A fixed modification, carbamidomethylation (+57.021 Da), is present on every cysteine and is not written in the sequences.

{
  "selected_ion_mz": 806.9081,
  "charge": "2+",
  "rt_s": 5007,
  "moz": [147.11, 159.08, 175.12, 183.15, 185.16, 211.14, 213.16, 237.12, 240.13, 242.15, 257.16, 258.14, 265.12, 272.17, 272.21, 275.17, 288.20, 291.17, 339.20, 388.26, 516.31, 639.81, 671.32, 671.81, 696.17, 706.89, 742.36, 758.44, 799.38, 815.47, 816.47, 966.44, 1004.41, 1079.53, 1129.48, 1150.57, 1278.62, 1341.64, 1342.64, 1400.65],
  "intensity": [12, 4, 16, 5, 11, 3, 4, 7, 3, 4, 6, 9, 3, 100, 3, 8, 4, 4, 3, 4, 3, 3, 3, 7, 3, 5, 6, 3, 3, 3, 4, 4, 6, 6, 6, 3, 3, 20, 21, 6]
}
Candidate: IVGSN(deam)ASQLAHFDPR
ID confidence: uncertain, 45%
Could also be: IVGSNASQ(deam)LAHFDPR (outside chance, 35%)
Measured neutral mass: 1611.802 Da
Fragment ions, assuming the first: y2 = 272.17 | b13 13C = 1342.64 | b13 = 1341.64 | y1 = 175.12 | a2 = 185.16 | y6 = 742.36 | y13 = 1400.65 | int(QL) = 242.15 | b2 = 213.16 | int(AS) = 159.08 | y5 = 671.32 | b4-H2O = 339.20

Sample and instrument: The material is from Rattus norvegicus. The sample: strain: Sprague-Dawley; material: liver; treatment: disulfiram; dose: 100 mg/kg body weight; medium: standard diet; time: 12 weeks. Peptides were generated by digestion with trypsin. Mass spectrometer Q Exactive, fragmentation HCD.